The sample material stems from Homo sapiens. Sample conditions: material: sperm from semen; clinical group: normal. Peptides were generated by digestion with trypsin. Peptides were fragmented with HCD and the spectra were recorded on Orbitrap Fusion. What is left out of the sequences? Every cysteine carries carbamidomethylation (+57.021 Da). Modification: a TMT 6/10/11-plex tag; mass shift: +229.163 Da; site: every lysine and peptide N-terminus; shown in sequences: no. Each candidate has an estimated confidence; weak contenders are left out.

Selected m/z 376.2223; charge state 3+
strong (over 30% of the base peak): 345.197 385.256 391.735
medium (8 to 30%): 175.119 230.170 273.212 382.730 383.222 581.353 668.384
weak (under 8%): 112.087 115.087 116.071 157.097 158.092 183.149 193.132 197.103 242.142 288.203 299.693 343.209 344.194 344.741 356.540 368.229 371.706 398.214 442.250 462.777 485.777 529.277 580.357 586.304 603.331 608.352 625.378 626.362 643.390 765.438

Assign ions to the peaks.
y1 +R = 175.119, y2 +L = 288.203, y3 +P = 385.256, y3^2 = 193.132, y5^2 +GR = 299.693, y6^2 +S = 343.209, y7^2 +P = 391.735, b1 +D = 345.197, b2 +P = 442.250, b3 +S = 529.277, b4 +G = 586.304, b5^2 +R = 371.706, y1-17 = 158.092, y3-17 = 368.229, y5-17 = 581.353, y6-17 = 668.384, y7-17 = 765.438, y7-18^2 = 382.730, y7-17^2 = 383.222, int. PSGR = 398.214, int. PSGRPL = 608.352, immonium R-17 = 112.087, tag ion = 230.170

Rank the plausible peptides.
DPSGRPLR
Confidence: 99%

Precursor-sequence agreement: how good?
The calculated m/z equals 376.2225; accordingly, the error equals -0.6 ppm.